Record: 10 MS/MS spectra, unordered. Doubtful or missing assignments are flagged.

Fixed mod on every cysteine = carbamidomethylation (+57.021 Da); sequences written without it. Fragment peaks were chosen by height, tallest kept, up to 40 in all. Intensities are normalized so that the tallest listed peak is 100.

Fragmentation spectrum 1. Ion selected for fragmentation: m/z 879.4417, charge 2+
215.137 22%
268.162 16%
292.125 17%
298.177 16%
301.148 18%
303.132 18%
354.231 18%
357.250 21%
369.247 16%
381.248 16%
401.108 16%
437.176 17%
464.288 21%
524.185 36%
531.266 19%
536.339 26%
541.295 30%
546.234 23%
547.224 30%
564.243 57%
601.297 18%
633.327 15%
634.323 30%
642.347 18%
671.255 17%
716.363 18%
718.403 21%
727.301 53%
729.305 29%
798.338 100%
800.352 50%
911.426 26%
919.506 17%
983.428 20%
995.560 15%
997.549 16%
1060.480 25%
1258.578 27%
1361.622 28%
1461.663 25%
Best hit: LALTTAEFLAYQCEK
Match probability: 90%
What each peak is: y4 = 564.243 | y5 = 727.301 | y6 = 798.338 | y7 = 911.426 | y10 = 1258.578 | y4-H2O = 546.234 | y4-NH3 = 547.224 | b4-H2O = 381.248

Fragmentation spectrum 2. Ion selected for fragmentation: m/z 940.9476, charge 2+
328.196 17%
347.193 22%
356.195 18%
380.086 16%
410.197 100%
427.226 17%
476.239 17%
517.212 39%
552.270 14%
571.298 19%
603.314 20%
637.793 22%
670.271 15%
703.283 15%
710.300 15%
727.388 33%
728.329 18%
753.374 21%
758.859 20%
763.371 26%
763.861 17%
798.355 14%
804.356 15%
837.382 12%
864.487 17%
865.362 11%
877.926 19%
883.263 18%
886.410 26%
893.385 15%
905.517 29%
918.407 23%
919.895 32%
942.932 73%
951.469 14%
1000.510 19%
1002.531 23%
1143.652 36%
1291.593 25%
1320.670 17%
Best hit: QNIAYEYLCHLEEAK
Match probability: 90%
What each peak is: y3 = 347.193 | y4 = 476.239 | y7 = 886.410 | y10 = 1291.593 | b3 = 356.195 | b4 = 427.226 | y5-H2O = 571.298 | b4-NH3 = 410.197 | b7-NH3 = 865.362 | b10-H2O++ = 637.793 | b12-H2O++ = 758.859 | a3 = 328.196

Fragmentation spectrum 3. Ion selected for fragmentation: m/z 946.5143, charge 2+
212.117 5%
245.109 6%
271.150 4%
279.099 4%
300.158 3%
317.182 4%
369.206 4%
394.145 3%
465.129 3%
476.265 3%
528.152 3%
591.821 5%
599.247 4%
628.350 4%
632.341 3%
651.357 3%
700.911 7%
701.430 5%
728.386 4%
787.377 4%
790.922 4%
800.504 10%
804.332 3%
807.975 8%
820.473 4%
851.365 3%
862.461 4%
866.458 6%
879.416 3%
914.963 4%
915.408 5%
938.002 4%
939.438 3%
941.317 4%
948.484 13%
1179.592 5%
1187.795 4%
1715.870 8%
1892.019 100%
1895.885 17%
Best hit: DYNVSANSKLVIITAGAR
Match probability: 90%
What each peak is: y7 = 701.430 | y8 = 800.504 | y14++ = 700.911 | b2 = 279.099 | b8 = 851.365 | prec-NH3++ = 938.002

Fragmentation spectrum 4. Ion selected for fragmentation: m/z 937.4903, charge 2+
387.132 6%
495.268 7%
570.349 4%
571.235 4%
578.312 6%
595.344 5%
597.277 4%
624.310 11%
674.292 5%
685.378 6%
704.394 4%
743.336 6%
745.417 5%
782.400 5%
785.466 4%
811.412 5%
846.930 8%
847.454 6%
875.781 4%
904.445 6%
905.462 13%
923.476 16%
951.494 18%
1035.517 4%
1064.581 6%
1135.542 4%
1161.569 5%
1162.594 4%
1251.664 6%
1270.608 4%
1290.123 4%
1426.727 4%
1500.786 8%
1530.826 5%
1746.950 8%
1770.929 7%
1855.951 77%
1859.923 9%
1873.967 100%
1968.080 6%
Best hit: EPFLHWLPCVFSTIK
Match probability: 90%
What each peak is: y5 = 595.344 | y8 = 951.494 | y9 = 1064.581 | y12 = 1500.786 | b5 = 624.310 | b7 = 923.476 | y5-NH3 = 578.312 | b7-H2O = 905.462 | prec = 1873.967

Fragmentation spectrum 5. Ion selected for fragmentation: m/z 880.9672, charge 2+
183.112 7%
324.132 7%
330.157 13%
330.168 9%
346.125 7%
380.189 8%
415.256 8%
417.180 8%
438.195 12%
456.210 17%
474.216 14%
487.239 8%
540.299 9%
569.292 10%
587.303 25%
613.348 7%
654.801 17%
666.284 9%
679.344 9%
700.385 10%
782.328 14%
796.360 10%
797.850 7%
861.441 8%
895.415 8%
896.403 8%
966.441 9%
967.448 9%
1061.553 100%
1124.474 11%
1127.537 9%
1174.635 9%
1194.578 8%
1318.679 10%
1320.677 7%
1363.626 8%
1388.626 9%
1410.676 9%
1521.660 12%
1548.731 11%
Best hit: LSEISGIPLEDIEFAK
Match probability: 90%
What each peak is: y9 = 1061.553 | y10 = 1174.635 | y12 = 1318.679 | b3 = 330.168 | b6 = 587.303 | b7 = 700.385 | b2-H2O = 183.112 | b6-H2O = 569.292

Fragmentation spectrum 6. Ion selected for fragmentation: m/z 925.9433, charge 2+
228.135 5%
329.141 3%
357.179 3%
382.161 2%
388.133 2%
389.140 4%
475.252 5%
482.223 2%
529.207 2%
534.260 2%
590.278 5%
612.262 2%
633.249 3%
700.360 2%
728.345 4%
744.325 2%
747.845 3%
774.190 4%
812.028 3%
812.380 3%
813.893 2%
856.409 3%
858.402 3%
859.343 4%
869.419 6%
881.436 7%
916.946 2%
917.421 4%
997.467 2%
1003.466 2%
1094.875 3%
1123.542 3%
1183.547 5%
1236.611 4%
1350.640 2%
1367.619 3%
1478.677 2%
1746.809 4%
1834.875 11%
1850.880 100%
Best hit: NLEEEIQNYKDEAQK
Match probability: 99%
What each peak is: y4 = 475.252 | y5 = 590.278 | y7 = 881.436 | y9 = 1123.542 | y10 = 1236.611 | y13++ = 812.380 | b2 = 228.135 | b3 = 357.179 | b6 = 728.345 | b7 = 856.409 | y6-H2O = 700.360 | prec-H2O++ = 916.946 | prec-NH3++ = 917.421 | prec = 1850.880 | EEE internal = 388.133

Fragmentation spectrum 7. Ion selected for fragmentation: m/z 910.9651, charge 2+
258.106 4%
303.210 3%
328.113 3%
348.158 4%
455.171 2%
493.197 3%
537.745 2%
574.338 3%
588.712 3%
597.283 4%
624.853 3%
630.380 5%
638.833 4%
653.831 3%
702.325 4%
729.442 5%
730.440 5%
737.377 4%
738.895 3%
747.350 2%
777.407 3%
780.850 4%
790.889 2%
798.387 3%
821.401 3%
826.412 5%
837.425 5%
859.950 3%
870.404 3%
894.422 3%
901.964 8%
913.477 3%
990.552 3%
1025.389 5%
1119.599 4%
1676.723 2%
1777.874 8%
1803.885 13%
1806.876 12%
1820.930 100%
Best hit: ESEVEKENFVIQELK
Match probability: 90%
What each peak is: y5 = 630.380 | y6 = 729.442 | y8 = 990.552 | y9 = 1119.599 | b6 = 702.325 | y14-H2O++ = 837.425 | b3-H2O = 328.113 | b9-H2O++ = 537.745 | prec-H2O++ = 901.964

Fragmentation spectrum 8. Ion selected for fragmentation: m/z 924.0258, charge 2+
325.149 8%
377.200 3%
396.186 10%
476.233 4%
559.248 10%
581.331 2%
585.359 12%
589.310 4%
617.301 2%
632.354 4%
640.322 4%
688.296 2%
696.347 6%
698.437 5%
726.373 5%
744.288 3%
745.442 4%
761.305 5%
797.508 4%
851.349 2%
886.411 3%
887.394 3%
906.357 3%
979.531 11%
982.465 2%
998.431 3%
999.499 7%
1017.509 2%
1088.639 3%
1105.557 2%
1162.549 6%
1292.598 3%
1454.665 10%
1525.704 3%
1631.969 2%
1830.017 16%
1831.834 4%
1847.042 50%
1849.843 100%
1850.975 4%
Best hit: QSHPFVPTVLDGVLLPK
Match probability: 60%
Close rivals: none of these, probability 40%
What each peak is: y15 = 1631.969 | b6 = 696.347 | prec = 1847.042

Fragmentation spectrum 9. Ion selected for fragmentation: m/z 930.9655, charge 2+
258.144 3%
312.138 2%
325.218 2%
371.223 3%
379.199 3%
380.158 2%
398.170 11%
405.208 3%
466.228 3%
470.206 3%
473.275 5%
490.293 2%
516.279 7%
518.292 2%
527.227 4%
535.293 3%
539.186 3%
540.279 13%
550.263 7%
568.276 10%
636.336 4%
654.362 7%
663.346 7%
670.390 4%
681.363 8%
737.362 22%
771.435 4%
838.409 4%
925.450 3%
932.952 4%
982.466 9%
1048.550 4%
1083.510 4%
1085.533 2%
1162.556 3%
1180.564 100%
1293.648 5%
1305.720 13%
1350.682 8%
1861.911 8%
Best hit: YFSLGLPTGSTPLGCYK
Match probability: 99%
What each peak is: y3 = 470.206 | y4 = 527.227 | y6 = 737.362 | y7 = 838.409 | y8 = 925.450 | y9 = 982.466 | y10 = 1083.510 | y11 = 1180.564 | y12 = 1293.648 | y13 = 1350.682 | b3 = 398.170 | b5 = 568.276 | b6 = 681.363 | y11-H2O = 1162.556 | b3-H2O = 380.158 | b5-H2O = 550.263 | b6-H2O = 663.346 | a5 = 540.279 | SLG internal = 258.144

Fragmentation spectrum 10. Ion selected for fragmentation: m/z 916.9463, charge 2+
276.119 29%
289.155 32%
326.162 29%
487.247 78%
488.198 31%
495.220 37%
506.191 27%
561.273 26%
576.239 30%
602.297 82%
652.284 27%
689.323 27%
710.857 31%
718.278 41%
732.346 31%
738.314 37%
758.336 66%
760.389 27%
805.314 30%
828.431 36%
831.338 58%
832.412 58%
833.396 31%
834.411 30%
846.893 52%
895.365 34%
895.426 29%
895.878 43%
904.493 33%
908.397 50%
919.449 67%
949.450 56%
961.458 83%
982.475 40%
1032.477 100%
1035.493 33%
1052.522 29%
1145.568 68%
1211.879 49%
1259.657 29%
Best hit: TSQEELLAEMVQGQNR
Match probability: 90%
What each peak is: y5 = 602.297 | y7 = 832.412 | y8 = 961.458 | y9 = 1032.477 | y10 = 1145.568 | a3 = 289.155

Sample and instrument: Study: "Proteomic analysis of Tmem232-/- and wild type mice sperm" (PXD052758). Source species: Mus musculus. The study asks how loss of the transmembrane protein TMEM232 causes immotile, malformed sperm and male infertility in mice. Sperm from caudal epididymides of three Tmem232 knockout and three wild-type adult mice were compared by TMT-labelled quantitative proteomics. The enzyme used for digestion was trypsin. Which instrument? timsTOF Pro. These are deconvoluted peaks, so an ion of higher charge, the precursor included, can appear at its 1+ m/z.